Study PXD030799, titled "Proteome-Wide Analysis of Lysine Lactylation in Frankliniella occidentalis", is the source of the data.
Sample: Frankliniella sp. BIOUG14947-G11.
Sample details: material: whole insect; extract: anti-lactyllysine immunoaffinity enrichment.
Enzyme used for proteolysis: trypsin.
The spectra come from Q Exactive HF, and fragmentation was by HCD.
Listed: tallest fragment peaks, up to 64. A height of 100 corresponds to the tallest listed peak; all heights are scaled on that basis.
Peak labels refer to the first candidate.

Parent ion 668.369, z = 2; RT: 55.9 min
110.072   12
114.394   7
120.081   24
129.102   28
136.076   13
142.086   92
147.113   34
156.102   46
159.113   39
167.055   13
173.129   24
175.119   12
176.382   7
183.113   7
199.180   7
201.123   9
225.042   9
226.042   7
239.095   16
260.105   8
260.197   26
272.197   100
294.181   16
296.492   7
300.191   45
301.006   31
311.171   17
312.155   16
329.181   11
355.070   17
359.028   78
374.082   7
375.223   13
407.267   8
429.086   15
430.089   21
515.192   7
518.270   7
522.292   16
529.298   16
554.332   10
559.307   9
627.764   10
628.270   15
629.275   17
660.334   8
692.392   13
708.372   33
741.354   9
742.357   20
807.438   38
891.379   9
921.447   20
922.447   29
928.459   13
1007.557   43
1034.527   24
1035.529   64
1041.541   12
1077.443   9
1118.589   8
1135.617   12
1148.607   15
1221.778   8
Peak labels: 147.113 y1 +K, 260.197 y2 +I, 375.223 y3 +D, 522.292 y4 +F, 708.372 y5 +W, 807.438 y6 +V, 1007.557 y7 +K(lac), 1135.617 y8 +Q, 201.123 b2 +VT, 329.181 b3 +Q, 529.298 b4 +K(lac), 129.102 y1-H2O, 1118.589 y8-NH3, 559.307 y8-H2O 2+, 183.113 b2-H2O, 311.171 b3-H2O, 312.155 b3-NH3, 173.129 a2, 120.081 Imm-F
Candidate: VTQK(lac)VWFDIK [probable]
Mods: lactylation on K4; Chemical formula: C64H98N14O17; Explained intensity: 29%; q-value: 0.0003